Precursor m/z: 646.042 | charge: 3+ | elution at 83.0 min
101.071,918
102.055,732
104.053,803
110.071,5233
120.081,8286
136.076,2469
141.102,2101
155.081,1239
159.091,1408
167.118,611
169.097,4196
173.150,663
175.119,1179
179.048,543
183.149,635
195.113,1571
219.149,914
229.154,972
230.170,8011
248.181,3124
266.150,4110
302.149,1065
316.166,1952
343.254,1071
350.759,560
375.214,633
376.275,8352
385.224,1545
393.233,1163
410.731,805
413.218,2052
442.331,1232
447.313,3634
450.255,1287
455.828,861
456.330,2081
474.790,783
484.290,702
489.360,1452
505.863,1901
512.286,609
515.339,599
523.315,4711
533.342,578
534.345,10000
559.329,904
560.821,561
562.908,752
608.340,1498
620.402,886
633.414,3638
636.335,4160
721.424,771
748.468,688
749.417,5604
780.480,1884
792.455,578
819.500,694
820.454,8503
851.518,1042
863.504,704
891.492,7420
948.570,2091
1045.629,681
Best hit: (tmt)-YGWLAAPPAFVSAK(tmt)
Reliability: firm, 99%
Competing matches: n/a
Elemental formula: C89[13C]8H144N18[15N]2O21
Calculated mass: 1935.1024 Da
Intensity explained: 74%
Bond coverage: 13 of 13
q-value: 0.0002
Source protein: 1,4-alpha-glucan branching enzyme (GBE1, I3JE20)
Residues: 607-620
Species: Oreochromis niloticus
Neutral mass: 1935.104 Da
Stretches of unproven order: none
Fragment annotation: 120.081 (imm. F) | 136.076 (imm. Y) | 141.102 (internal AP-CO) | 159.091 (imm. W) | 167.118 (internal PP-CO) | 169.097 (internal AP) | 195.113 (internal PP) | 230.170 (cleaved tag) | 266.150 (internal APP) | 316.166 (internal PAF) | 376.275 (y1) | 393.233 (b1) | 413.218 (internal PPAF) | 447.313 (y2) | 450.255 (b2) | 474.790 (y7(2+)) | 512.286 (internal PPAFV) | 523.315 (y8(2+)) | 534.345 (y3) | 608.340 (a3) | 633.414 (y4) | 636.335 (b3) | 721.424 (a4) | 749.417 (b4) | 780.480 (y5) | 792.455 (a5) | 820.454 (b5) | 851.518 (y6) | 891.492 (b6) | 948.570 (y7) | 1045.629 (y8)

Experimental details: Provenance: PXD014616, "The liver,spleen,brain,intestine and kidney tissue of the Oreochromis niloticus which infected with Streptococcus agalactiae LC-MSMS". The sample was sourced from Oreochromis niloticus niloticus. Conditions of this sample: fraction: 10. Peptides were generated by digestion with trypsin. The spectra come from Q Exactive, and fragmentation was by HCD.